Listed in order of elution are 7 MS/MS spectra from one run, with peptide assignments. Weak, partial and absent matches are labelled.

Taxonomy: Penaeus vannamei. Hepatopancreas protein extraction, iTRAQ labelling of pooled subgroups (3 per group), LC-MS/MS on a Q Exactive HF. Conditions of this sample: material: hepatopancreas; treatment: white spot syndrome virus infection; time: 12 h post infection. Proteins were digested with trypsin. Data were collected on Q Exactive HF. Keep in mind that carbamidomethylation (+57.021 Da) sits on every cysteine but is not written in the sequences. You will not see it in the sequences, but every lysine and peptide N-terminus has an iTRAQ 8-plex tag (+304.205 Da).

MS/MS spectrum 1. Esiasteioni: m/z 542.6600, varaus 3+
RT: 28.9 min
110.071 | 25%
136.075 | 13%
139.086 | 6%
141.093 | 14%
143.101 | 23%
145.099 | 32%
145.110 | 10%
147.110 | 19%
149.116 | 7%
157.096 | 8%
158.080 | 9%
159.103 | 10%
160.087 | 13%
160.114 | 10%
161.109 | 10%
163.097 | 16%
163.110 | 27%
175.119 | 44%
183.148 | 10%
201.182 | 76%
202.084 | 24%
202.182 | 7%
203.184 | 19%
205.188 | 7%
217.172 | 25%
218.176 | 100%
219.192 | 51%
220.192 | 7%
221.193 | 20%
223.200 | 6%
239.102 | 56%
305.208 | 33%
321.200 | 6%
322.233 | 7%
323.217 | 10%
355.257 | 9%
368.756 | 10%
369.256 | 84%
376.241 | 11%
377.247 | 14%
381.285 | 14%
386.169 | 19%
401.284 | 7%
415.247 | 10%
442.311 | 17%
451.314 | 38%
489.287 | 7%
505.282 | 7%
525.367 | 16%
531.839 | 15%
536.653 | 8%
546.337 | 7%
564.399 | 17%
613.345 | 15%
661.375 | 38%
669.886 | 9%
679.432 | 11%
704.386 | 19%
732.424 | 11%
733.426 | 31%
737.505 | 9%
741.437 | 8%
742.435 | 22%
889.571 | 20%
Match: TEKEELLR - 90%
Calculated monoisotopic mass: 1624.9609 Da
Explained intensity: 10%
Source protein: ALG-2 interacting protein x (C7M84_020702, A0A3R7MGX8)
Precursor neutral mass: 1624.958 Da
Peaks accounted for:
110.071 | 25% = none
136.075 | 13% = none
139.086 | 6% = none
141.093 | 14% = none
143.101 | 23% = none
145.099 | 32% = none
145.110 | 10% = none
147.110 | 19% = none
149.116 | 7% = none
157.096 | 8% = none
158.080 | 9% = none
159.103 | 10% = none
160.087 | 13% = none
160.114 | 10% = none
161.109 | 10% = none
163.097 | 16% = none
163.110 | 27% = none
175.119 | 44% = y_1
183.148 | 10% = none
201.182 | 76% = none
202.084 | 24% = none
202.182 | 7% = none
203.184 | 19% = none
205.188 | 7% = none
217.172 | 25% = none
218.176 | 100% = none
219.192 | 51% = none
220.192 | 7% = none
221.193 | 20% = none
223.200 | 6% = none
239.102 | 56% = none
305.208 | 33% = none
321.200 | 6% = none
322.233 | 7% = none
323.217 | 10% = none
355.257 | 9% = none
368.756 | 10% = none
369.256 | 84% = none
376.241 | 11% = none
377.247 | 14% = none
381.285 | 14% = none
386.169 | 19% = none
401.284 | 7% = y_3
415.247 | 10% = none
442.311 | 17% = none
451.314 | 38% = none
489.287 | 7% = none
505.282 | 7% = none
525.367 | 16% = none
531.839 | 15% = none
536.653 | 8% = precursor-H2O 3+
546.337 | 7% = y_6 2+
564.399 | 17% = none
613.345 | 15% = b_5 2+
661.375 | 38% = b_6-NH3 2+
669.886 | 9% = b_6 2+
679.432 | 11% = none
704.386 | 19% = none
732.424 | 11% = none
733.426 | 31% = none
737.505 | 9% = none
741.437 | 8% = none
742.435 | 22% = none
889.571 | 20% = none

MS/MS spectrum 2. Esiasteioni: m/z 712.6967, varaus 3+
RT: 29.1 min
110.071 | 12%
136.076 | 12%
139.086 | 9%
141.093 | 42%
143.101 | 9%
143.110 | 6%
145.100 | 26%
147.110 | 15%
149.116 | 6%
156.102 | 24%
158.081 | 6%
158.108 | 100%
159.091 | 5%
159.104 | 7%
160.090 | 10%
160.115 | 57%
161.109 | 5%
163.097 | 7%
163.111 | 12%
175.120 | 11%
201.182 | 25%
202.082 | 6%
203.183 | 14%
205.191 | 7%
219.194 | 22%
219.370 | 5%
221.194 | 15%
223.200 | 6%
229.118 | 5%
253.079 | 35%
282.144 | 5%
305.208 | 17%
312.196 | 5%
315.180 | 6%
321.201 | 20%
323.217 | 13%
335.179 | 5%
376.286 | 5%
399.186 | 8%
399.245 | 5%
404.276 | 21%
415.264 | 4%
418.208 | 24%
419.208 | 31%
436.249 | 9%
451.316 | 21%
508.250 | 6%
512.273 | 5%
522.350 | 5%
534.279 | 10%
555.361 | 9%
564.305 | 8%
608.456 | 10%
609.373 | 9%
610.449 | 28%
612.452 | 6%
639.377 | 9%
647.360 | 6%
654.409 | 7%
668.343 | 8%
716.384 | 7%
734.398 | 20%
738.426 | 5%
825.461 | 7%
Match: NDLSPTTMM[Oxidation]SEGTK - 50%; or NDLSPTTM[Oxidation]MSEGTK - 40%
Localization is not certain.
Source protein: Putative flavonol reductase/cinnamoyl-CoA reductase (C7M84_023409, A0A3R7MQQ2)
Precursor neutral mass: 2135.068 Da
Peaks accounted for under the best match:
110.071 | 12% = none
136.076 | 12% = none
139.086 | 9% = none
141.093 | 42% = none
143.101 | 9% = none
143.110 | 6% = none
145.100 | 26% = none
147.110 | 15% = none
149.116 | 6% = none
156.102 | 24% = none
158.081 | 6% = none
158.108 | 100% = none
159.091 | 5% = none
159.104 | 7% = none
160.090 | 10% = none
160.115 | 57% = none
161.109 | 5% = none
163.097 | 7% = none
163.111 | 12% = none
175.120 | 11% = none
201.182 | 25% = none
202.082 | 6% = none
203.183 | 14% = none
205.191 | 7% = none
219.194 | 22% = none
219.370 | 5% = none
221.194 | 15% = none
223.200 | 6% = none
229.118 | 5% = none
253.079 | 35% = none
282.144 | 5% = none
305.208 | 17% = none
312.196 | 5% = none
315.180 | 6% = none
321.201 | 20% = none
323.217 | 13% = none
335.179 | 5% = none
376.286 | 5% = none
399.186 | 8% = none
399.245 | 5% = none
404.276 | 21% = none
415.264 | 4% = none
418.208 | 24% = none
419.208 | 31% = none
436.249 | 9% = none
451.316 | 21% = y_1
508.250 | 6% = none
512.273 | 5% = none
522.350 | 5% = none
534.279 | 10% = b_2
555.361 | 9% = none
564.305 | 8% = none
608.456 | 10% = none
609.373 | 9% = none
610.449 | 28% = none
612.452 | 6% = none
639.377 | 9% = none
647.360 | 6% = b_3
654.409 | 7% = none
668.343 | 8% = none
716.384 | 7% = b_4-H2O
734.398 | 20% = b_4
738.426 | 5% = y_4
825.461 | 7% = y_5

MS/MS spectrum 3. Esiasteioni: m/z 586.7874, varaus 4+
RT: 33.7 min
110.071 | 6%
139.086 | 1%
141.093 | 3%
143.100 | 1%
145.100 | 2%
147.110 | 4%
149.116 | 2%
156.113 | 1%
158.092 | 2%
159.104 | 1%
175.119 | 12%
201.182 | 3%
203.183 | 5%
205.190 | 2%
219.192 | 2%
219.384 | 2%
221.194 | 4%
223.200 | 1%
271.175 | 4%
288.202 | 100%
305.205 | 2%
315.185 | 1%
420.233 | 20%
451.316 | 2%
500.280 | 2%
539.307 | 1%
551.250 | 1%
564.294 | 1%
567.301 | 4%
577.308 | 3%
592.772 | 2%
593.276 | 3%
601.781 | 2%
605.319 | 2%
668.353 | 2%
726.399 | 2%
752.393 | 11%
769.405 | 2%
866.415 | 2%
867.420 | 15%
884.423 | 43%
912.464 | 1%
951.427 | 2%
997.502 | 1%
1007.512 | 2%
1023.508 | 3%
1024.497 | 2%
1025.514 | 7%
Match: NTHADEETMVFQHPDLR - 90%
Calculated monoisotopic mass: 2343.1220 Da
Explained intensity: 45%
Source protein: Putative caspase-2 isoform X2 (C7M84_013291, A0A3R7NWD2)
Precursor neutral mass: 2343.120 Da
Peaks accounted for:
110.071 | 6% = Imm-H
139.086 | 1% = none
141.093 | 3% = none
143.100 | 1% = none
145.100 | 2% = none
147.110 | 4% = none
149.116 | 2% = none
156.113 | 1% = none
158.092 | 2% = y_1-NH3
159.104 | 1% = none
175.119 | 12% = y_1
201.182 | 3% = none
203.183 | 5% = none
205.190 | 2% = none
219.192 | 2% = none
219.384 | 2% = none
221.194 | 4% = none
223.200 | 1% = none
271.175 | 4% = y_2-NH3
288.202 | 100% = y_2
305.205 | 2% = none
315.185 | 1% = none
420.233 | 20% = none
451.316 | 2% = none
500.280 | 2% = y_4
539.307 | 1% = none
551.250 | 1% = none
564.294 | 1% = none
567.301 | 4% = none
577.308 | 3% = none
592.772 | 2% = b_8-H2O 2+
593.276 | 3% = b_8-H2O 2+ isotope
601.781 | 2% = b_8 2+
605.319 | 2% = none
668.353 | 2% = none
726.399 | 2% = none
752.393 | 11% = none
769.405 | 2% = none
866.415 | 2% = none
867.420 | 15% = none
884.423 | 43% = none
912.464 | 1% = y_7
951.427 | 2% = none
997.502 | 1% = none
1007.512 | 2% = none
1023.508 | 3% = none
1024.497 | 2% = none
1025.514 | 7% = none

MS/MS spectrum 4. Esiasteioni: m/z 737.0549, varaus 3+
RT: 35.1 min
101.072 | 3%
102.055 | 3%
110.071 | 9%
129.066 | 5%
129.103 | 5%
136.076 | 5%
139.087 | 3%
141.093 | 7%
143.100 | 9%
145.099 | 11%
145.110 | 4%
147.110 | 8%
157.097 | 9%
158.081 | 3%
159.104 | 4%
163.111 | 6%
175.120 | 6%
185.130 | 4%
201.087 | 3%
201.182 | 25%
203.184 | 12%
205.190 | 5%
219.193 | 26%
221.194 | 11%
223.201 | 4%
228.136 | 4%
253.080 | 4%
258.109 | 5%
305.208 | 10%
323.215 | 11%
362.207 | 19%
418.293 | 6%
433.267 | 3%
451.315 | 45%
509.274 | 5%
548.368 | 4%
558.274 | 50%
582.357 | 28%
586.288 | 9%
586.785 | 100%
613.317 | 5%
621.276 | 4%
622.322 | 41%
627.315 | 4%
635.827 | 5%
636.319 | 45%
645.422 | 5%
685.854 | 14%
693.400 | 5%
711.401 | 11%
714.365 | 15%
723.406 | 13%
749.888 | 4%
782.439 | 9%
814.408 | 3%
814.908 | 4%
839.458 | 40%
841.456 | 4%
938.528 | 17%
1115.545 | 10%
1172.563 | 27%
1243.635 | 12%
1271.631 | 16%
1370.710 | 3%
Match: RFDYGGDGVVGAEMK - 99%
Calculated monoisotopic mass: 2208.1459 Da
Explained intensity: 66%
Source protein: Integrin alpha 8 (C7M84_014185, A0A3R7QHL0)
Precursor neutral mass: 2208.143 Da
Peaks accounted for:
101.072 | 3% = internal GA-CO
102.055 | 3% = Imm-E
110.071 | 9% = none
129.066 | 5% = internal GA
129.103 | 5% = internal GV-CO
136.076 | 5% = Imm-Y
139.087 | 3% = none
141.093 | 7% = none
143.100 | 9% = none
145.099 | 11% = none
145.110 | 4% = none
147.110 | 8% = none
157.097 | 9% = internal GV
158.081 | 3% = none
159.104 | 4% = none
163.111 | 6% = none
175.120 | 6% = none
185.130 | 4% = none
201.087 | 3% = internal AE
201.182 | 25% = none
203.184 | 12% = none
205.190 | 5% = none
219.193 | 26% = none
221.194 | 11% = none
223.201 | 4% = none
228.136 | 4% = internal VGA
253.080 | 4% = none
258.109 | 5% = internal GAE
305.208 | 10% = none
323.215 | 11% = none
362.207 | 19% = b_3 2+
418.293 | 6% = none
433.267 | 3% = none
451.315 | 45% = y_1
509.274 | 5% = none
548.368 | 4% = none
558.274 | 50% = b_7 2+
582.357 | 28% = y_2
586.288 | 9% = none
586.785 | 100% = b_8 2+
613.317 | 5% = none
621.276 | 4% = none
622.322 | 41% = none
627.315 | 4% = b_9-H2O 2+
635.827 | 5% = none
636.319 | 45% = b_9 2+
645.422 | 5% = none
685.854 | 14% = b_10 2+
693.400 | 5% = none
711.401 | 11% = y_3
714.365 | 15% = b_11 2+
723.406 | 13% = b_3
749.888 | 4% = b_12 2+
782.439 | 9% = y_4
814.408 | 3% = b_13 2+
814.908 | 4% = b_13 2+ isotope
839.458 | 40% = y_5
841.456 | 4% = none
938.528 | 17% = y_6
1115.545 | 10% = b_7
1172.563 | 27% = b_8
1243.635 | 12% = a_9
1271.631 | 16% = b_9
1370.710 | 3% = b_10

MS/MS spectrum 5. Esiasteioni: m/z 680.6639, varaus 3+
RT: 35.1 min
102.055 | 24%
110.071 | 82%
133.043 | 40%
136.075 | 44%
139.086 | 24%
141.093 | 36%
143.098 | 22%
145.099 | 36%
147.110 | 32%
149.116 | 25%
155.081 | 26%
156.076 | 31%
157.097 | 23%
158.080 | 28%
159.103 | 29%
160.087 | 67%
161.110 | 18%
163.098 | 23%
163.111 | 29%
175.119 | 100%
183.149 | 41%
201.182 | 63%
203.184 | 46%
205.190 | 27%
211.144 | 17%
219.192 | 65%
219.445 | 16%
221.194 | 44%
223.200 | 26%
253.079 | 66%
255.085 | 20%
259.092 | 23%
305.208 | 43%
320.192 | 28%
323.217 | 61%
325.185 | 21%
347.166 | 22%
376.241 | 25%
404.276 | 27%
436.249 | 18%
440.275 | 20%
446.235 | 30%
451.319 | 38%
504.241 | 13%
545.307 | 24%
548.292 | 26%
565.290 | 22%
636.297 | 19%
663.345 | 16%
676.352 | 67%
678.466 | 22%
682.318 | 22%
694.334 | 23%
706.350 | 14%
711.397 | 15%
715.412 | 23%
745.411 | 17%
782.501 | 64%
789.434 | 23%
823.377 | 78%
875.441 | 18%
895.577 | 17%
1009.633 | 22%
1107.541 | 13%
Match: AGDQICSECGLVVGDR - 99%
Calculated monoisotopic mass: 2038.9719 Da
Explained intensity: 19%
Source protein: Transcription initiation factor IIB (C7M84_024014, A0A3R7QY46)
Precursor neutral mass: 2038.970 Da
Peaks accounted for:
102.055 | 24% = Imm-E
110.071 | 82% = none
133.043 | 40% = Imm-C(cam)
136.075 | 44% = none
139.086 | 24% = none
141.093 | 36% = none
143.098 | 22% = none
145.099 | 36% = none
147.110 | 32% = none
149.116 | 25% = none
155.081 | 26% = none
156.076 | 31% = none
157.097 | 23% = none
158.080 | 28% = none
159.103 | 29% = none
160.087 | 67% = none
161.110 | 18% = none
163.098 | 23% = none
163.111 | 29% = none
175.119 | 100% = y_1
183.149 | 41% = none
201.182 | 63% = none
203.184 | 46% = none
205.190 | 27% = none
211.144 | 17% = none
219.192 | 65% = none
219.445 | 16% = none
221.194 | 44% = none
223.200 | 26% = none
253.079 | 66% = none
255.085 | 20% = none
259.092 | 23% = none
305.208 | 43% = none
320.192 | 28% = none
323.217 | 61% = none
325.185 | 21% = none
347.166 | 22% = y_3
376.241 | 25% = none
404.276 | 27% = none
436.249 | 18% = none
440.275 | 20% = none
446.235 | 30% = y_4
451.319 | 38% = none
504.241 | 13% = none
545.307 | 24% = y_5
548.292 | 26% = b_3
565.290 | 22% = none
636.297 | 19% = none
663.345 | 16% = none
676.352 | 67% = b_4
678.466 | 22% = none
682.318 | 22% = none
694.334 | 23% = none
706.350 | 14% = none
711.397 | 15% = none
715.412 | 23% = y_7
745.411 | 17% = none
782.501 | 64% = none
789.434 | 23% = b_5
823.377 | 78% = none
875.441 | 18% = y_8
895.577 | 17% = none
1009.633 | 22% = none
1107.541 | 13% = none

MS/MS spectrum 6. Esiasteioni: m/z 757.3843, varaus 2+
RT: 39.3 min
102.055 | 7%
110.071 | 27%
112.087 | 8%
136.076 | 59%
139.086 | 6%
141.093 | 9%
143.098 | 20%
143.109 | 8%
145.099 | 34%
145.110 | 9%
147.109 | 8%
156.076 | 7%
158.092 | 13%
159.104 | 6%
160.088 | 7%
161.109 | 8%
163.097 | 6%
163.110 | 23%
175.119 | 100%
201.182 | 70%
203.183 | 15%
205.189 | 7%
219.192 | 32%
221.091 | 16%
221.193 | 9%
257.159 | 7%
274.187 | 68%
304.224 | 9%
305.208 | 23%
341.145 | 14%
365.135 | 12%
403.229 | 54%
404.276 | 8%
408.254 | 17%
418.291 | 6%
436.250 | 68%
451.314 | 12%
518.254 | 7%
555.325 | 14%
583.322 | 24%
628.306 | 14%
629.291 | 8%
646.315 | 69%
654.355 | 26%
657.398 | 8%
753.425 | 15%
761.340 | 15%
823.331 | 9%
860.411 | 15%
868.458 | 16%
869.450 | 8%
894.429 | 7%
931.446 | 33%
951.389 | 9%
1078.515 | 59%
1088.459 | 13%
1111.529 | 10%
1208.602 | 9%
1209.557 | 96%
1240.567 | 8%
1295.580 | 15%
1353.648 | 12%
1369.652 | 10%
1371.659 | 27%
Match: MFAVDQDEVR - 99%
Calculated monoisotopic mass: 1512.7549 Da
Explained intensity: 49%
Source protein: Peptidase M3A/M3B catalytic domain-containing protein (C7M84_019277, A0A3R7PE80)
Precursor neutral mass: 1512.754 Da
Peaks accounted for:
102.055 | 7% = Imm-E
110.071 | 27% = none
112.087 | 8% = Imm-R-NH3
136.076 | 59% = none
139.086 | 6% = none
141.093 | 9% = none
143.098 | 20% = none
143.109 | 8% = none
145.099 | 34% = none
145.110 | 9% = none
147.109 | 8% = none
156.076 | 7% = none
158.092 | 13% = y_1-NH3
159.104 | 6% = none
160.088 | 7% = none
161.109 | 8% = none
163.097 | 6% = none
163.110 | 23% = none
175.119 | 100% = y_1
201.182 | 70% = none
203.183 | 15% = none
205.189 | 7% = none
219.192 | 32% = none
221.091 | 16% = none
221.193 | 9% = none
257.159 | 7% = y_2-NH3
274.187 | 68% = y_2
304.224 | 9% = none
305.208 | 23% = none
341.145 | 14% = none
365.135 | 12% = none
403.229 | 54% = y_3
404.276 | 8% = none
408.254 | 17% = a_1
418.291 | 6% = none
436.250 | 68% = b_1
451.314 | 12% = none
518.254 | 7% = y_4
555.325 | 14% = a_2
583.322 | 24% = b_2
628.306 | 14% = y_5-H2O
629.291 | 8% = y_5-NH3
646.315 | 69% = y_5
654.355 | 26% = b_3
657.398 | 8% = none
753.425 | 15% = b_4
761.340 | 15% = y_6
823.331 | 9% = none
860.411 | 15% = y_7
868.458 | 16% = b_5
869.450 | 8% = none
894.429 | 7% = none
931.446 | 33% = y_8
951.389 | 9% = none
1078.515 | 59% = y_9
1088.459 | 13% = none
1111.529 | 10% = b_7
1208.602 | 9% = none
1209.557 | 96% = none
1240.567 | 8% = b_8
1295.580 | 15% = none
1353.648 | 12% = none
1369.652 | 10% = none
1371.659 | 27% = none

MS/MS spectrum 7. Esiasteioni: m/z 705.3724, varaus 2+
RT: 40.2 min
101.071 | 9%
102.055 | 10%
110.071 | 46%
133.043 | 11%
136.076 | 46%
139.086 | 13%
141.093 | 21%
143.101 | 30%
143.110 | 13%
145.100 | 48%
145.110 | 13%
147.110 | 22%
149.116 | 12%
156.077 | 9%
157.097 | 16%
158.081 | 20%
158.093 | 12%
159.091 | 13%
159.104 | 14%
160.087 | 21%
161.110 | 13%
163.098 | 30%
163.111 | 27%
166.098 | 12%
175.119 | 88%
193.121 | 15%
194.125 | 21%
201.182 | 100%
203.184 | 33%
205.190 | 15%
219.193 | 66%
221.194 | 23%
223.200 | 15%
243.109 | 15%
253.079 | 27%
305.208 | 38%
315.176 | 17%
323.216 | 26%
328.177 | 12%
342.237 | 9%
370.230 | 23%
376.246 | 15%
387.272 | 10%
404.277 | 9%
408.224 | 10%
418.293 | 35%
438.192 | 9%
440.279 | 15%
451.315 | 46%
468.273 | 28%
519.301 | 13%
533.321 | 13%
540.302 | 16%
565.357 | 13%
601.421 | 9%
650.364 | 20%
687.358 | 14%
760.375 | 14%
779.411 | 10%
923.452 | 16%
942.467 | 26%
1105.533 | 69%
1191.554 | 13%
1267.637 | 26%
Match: YYEYLAQR - 99%
Calculated monoisotopic mass: 1408.7294 Da
Explained intensity: 20%
Source protein: KASH domain-containing protein (C7M84_000350, A0A423TWS3)
Precursor neutral mass: 1408.730 Da
Peaks accounted for:
101.071 | 9% = Imm-Q
102.055 | 10% = Imm-E
110.071 | 46% = none
133.043 | 11% = none
136.076 | 46% = Imm-Y
139.086 | 13% = none
141.093 | 21% = none
143.101 | 30% = none
143.110 | 13% = none
145.100 | 48% = none
145.110 | 13% = none
147.110 | 22% = none
149.116 | 12% = none
156.077 | 9% = none
157.097 | 16% = none
158.081 | 20% = none
158.093 | 12% = y_1-NH3
159.091 | 13% = none
159.104 | 14% = none
160.087 | 21% = none
161.110 | 13% = none
163.098 | 30% = none
163.111 | 27% = none
166.098 | 12% = none
175.119 | 88% = y_1
193.121 | 15% = none
194.125 | 21% = none
201.182 | 100% = none
203.184 | 33% = none
205.190 | 15% = none
219.193 | 66% = none
221.194 | 23% = none
223.200 | 15% = none
243.109 | 15% = none
253.079 | 27% = none
305.208 | 38% = none
315.176 | 17% = none
323.216 | 26% = none
328.177 | 12% = none
342.237 | 9% = none
370.230 | 23% = none
376.246 | 15% = none
387.272 | 10% = none
404.277 | 9% = none
408.224 | 10% = none
418.293 | 35% = none
438.192 | 9% = none
440.279 | 15% = a_1
451.315 | 46% = none
468.273 | 28% = b_1
519.301 | 13% = none
533.321 | 13% = none
540.302 | 16% = none
565.357 | 13% = none
601.421 | 9% = none
650.364 | 20% = y_5
687.358 | 14% = none
760.375 | 14% = b_3
779.411 | 10% = y_6
923.452 | 16% = b_4
942.467 | 26% = y_7
1105.533 | 69% = none
1191.554 | 13% = none
1267.637 | 26% = none